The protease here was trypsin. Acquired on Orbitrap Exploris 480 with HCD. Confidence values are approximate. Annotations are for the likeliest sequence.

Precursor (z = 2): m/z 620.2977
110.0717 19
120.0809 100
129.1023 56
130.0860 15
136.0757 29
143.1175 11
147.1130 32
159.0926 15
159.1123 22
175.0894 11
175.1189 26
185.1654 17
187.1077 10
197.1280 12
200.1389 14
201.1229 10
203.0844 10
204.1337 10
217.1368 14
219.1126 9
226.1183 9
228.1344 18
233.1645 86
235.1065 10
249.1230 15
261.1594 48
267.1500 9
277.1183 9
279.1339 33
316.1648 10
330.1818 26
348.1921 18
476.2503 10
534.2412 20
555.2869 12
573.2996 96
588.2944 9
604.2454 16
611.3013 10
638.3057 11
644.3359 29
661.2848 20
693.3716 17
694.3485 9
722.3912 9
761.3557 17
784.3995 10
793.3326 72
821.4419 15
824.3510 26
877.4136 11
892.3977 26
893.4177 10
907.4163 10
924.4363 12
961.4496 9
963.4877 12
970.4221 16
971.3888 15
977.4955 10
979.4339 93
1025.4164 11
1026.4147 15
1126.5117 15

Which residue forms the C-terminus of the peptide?
The residue is lysine (K).

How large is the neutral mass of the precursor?
Evaluating 2 × (m/z − 1.00728) gives 1238.581 Da.

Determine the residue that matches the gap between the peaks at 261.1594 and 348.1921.
Observed difference: 87.0327. Matching residue: serine (S). Residue mass: 87.0320.

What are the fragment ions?
  147.11 y1 +K
  204.13 y2 +G
  476.25 y6
  573.30 y7 +P
  644.34 y8 +A
  793.33 y9 +C[+45.9877]
  892.40 y10 +V
  979.43 y11 +S
  1126.51 y12 +F
  261.16 b2 +IF
  348.19 b3 +S
  129.10 y1-H2O
  130.09 y1-NH3
  187.11 y2-NH3
  555.29 y7-H2O
  330.18 b3-H2O
  233.16 a2
  226.12 internal APG
  235.11 internal FS
  120.08 immonium F

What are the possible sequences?
IFSVC[+45.9877]APGGGTGK
Confidence: high, 99%

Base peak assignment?
The signal at m/z 120.0809 corresponds to immonium F, namely the immonium ion of phenylalanine.